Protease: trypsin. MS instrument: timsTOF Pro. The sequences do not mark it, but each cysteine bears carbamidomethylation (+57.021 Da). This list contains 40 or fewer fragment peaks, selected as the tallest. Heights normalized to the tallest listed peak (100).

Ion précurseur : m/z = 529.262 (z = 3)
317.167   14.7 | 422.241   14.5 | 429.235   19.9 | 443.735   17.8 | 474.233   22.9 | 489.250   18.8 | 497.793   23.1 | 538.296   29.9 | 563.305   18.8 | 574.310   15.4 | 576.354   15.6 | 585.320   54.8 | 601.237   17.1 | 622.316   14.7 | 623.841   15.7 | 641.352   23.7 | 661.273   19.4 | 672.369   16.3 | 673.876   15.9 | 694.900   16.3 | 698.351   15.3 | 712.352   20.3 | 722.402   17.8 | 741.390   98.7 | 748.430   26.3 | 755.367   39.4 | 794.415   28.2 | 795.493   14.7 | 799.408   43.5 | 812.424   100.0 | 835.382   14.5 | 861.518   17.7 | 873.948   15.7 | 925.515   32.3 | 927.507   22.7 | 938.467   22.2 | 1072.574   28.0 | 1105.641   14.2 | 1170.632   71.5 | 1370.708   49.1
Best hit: TDAEPFIATFAM[+15.9949]KK, 90%
Molecular formula: C72H112N16O22S; Monoisotopic mass: 1584.7858 Da; Backbone bonds with an ion: 6 of 13; Measured neutral mass: 1584.764 Da; Stretches of unproven order: T1-E4, T9-A11, M12-K14
Marked peaks:
ion	m/z
y3	422.241
y10++	585.320
b6	661.273
y6	741.390
y7-CH4SO	748.430
y7-H2O	794.415
y7	812.424
y8-CH4SO	861.518
y8	925.515
y9	1072.574